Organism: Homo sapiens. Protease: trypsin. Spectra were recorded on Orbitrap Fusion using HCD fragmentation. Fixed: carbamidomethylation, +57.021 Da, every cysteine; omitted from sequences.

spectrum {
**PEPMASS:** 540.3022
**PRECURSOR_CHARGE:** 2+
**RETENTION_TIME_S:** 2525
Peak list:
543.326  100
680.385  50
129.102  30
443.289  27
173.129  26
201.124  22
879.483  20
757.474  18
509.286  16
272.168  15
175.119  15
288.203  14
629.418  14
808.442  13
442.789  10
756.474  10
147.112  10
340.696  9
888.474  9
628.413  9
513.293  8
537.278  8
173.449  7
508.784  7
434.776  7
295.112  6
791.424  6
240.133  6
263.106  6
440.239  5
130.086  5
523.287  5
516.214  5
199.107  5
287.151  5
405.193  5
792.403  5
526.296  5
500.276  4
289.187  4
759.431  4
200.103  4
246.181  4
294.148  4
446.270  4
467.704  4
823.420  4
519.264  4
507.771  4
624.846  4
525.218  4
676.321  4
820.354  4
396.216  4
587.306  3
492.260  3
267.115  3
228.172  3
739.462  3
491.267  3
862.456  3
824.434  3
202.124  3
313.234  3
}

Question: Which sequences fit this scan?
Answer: SLAQHPSALR
Confidence: 99%
Next best: none in contention

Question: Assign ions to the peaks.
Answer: 173.129 a2, 175.119 y1, 200.103 int. AQ, 201.124 b2, 272.168 y5++, 288.203 y2, 340.696 y6++, 396.216 y7-NH3++, 440.239 y8++, 446.270 y4, 509.286 a5, 519.264 b5-H2O, 526.296 y5-NH3, 537.278 b5, 543.326 y5, 680.385 y6, 791.424 y7-NH3, 792.403 b8, 808.442 y7, 862.456 y8-NH3, 879.483 y8

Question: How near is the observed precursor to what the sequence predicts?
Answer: The theoretical value, m/z 540.3014, yields a relative error of +1.4 ppm.